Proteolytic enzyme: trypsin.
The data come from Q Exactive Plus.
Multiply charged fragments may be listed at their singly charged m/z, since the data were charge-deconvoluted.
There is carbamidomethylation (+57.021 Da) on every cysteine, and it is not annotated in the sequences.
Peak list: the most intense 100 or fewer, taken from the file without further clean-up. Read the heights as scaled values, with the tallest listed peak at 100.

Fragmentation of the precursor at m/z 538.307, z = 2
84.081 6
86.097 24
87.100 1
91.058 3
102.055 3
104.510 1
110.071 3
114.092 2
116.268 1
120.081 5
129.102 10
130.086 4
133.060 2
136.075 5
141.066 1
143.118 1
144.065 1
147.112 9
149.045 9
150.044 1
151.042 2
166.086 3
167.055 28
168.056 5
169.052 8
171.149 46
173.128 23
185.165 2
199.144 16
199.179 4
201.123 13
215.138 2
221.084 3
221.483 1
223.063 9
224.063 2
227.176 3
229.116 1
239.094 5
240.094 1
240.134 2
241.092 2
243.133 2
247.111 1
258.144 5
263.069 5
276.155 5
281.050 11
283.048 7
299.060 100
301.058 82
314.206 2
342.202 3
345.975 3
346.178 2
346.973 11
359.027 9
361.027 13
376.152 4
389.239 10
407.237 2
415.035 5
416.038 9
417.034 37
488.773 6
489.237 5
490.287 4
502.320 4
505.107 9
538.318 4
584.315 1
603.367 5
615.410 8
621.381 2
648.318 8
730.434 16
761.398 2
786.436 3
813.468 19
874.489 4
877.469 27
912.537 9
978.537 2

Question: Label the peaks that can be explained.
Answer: immonium K-17 at 84.081; immonium L/I at 86.097; immonium L/I M+1 at 87.100; immonium E at 102.055; y1-18 at 129.102; y1-17 at 130.086; y1 at 147.112; a2 at 171.149; b2 at 199.144; y2-18 at 258.144; y2 at 276.155; internal DLL at 342.202; b3 at 346.178; internal M[Oxidation]DL at 376.152; y3 at 389.239; y8^2 at 488.773; internal M[Oxidation]DLL at 489.237; y4 at 502.320; y5 at 615.410; y6 at 730.434; y7-64 at 813.468; y7 at 877.469; y8-64 at 912.537

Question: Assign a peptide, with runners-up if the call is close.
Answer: VVM[Oxidation]DLLIEK
Probability correct: 0.99
Other possibilities: none

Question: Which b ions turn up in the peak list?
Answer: b2 and b3.

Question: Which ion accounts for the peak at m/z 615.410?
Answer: You are looking at y5 at m/z 615.410, which corresponds to the last 5 residues (LLIEK), charge 1+.